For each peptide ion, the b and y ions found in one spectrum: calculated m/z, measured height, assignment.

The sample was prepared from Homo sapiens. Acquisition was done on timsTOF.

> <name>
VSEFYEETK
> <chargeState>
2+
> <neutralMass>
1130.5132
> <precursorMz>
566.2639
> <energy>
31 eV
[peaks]
ion 1032.452: 100 "y8"
ion 816.377: 96 "y6"
ion 945.420: 54 "y7"
ion 669.309: 53 "y5"
ion 506.246: 44 "y4"
ion 377.203: 31 "y3"
ion 248.160: 19 "y2"
ion 316.150: 16 "b3"
ion 463.219: 7 "b4"
//

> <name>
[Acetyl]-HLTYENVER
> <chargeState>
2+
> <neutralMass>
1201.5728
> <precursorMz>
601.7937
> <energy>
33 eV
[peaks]
ion 646.315: 100 "y5"
ion 293.161: 89 "b2"
ion 910.427: 77 "y7"
ion 809.379: 76 "y6"
ion 1023.511: 57 "y8"
ion 403.230: 46 "y3"
ion 686.314: 39 "b5"
ion 899.426: 26 "b7"
ion 1028.468: 25 "b8"
ion 557.272: 24 "b4"
ion 517.273: 24 "y4"
ion 800.357: 24 "b6"
//

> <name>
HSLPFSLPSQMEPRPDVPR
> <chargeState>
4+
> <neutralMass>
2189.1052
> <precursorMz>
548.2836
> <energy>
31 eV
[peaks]
ion 704.854: 100 "y12 2+"
ion 612.811: 80 "y10 2+"
ion 338.182: 79 "b3"
ion 548.782: 71 "y9 2+"
ion 656.327: 64 "y11 2+"
ion 418.741: 63 "y7 2+"
ion 272.172: 55 "y2"
ion 483.262: 51 "y8 2+"
ion 761.396: 50 "y13 2+"
ion 583.320: 48 "y5"
ion 486.267: 47 "y4"
ion 613.305: 47 "b11 2+"
ion 804.912: 46 "y14 2+"
ion 435.235: 44 "b4"
ion 582.303: 37 "b5"
ion 371.240: 36 "y3"
ion 669.336: 28 "b6"
ion 782.420: 25 "b7"
ion 836.474: 20 "y7"
ion 1094.563: 20 "b10"
//

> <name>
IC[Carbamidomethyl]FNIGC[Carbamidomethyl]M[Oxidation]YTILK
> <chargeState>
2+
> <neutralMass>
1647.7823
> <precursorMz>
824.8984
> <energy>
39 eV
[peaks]
ion 373.281: 100 "y3"
ion 1001.479: 100 "y8"
ion 274.122: 75 "b2"
ion 421.190: 62 "b3"
ion 637.392: 60 "y5"
ion 1228.606: 56 "y10"
ion 474.329: 54 "y4"
ion 648.317: 53 "b5"
ion 1375.675: 51 "y11"
ion 535.233: 50 "b4"
ion 865.370: 45 "b7"
ion 1114.563: 35 "y9"
ion 944.458: 35 "y7"
ion 1535.706: 35 "y12"
ion 784.427: 29 "y6"
//

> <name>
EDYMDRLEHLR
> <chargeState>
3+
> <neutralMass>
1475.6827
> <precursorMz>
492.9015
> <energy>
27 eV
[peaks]
ion 616.814: 100 "y9 2+"
ion 425.262: 76 "y3"
ion 334.198: 46 "y5 2+"
ion 674.327: 39 "y10 2+"
ion 469.762: 36 "y7 2+"
ion 667.389: 36 "y5"
ion 535.282: 34 "y8 2+"
ion 288.203: 33 "y2"
ion 554.305: 25 "y4"
//